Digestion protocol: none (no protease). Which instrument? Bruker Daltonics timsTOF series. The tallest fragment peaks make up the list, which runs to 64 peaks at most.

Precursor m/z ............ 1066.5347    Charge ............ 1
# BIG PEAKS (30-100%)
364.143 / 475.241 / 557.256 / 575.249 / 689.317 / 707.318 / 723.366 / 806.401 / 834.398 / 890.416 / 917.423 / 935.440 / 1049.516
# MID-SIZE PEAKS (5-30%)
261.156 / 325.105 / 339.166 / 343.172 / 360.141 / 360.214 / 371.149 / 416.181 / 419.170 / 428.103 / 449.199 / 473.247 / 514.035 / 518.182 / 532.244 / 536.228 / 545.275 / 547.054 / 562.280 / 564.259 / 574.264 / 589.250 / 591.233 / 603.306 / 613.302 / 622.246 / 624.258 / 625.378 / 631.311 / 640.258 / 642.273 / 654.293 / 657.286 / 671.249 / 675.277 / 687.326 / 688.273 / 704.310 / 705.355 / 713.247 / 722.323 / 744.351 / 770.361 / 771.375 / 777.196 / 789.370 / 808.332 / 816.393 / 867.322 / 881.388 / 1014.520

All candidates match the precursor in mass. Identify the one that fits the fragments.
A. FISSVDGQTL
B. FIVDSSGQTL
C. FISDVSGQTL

Answer: B
Matched b and y ions per candidate: 4 for A, 8 for B and 5 for C.

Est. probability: 99%
Interpreted peaks:
b8	834.398
y7	707.318
y7-H2O	689.317
b9	935.440
b9-H2O	917.423
prec-NH3	1049.516
y8	806.401
y6-NH3	575.249
b4	475.241
y8-NH3	789.370
b5	562.280
b8-H2O	816.393
y6-H2O	574.264
b6-H2O	631.311
b3	360.214
b2	261.156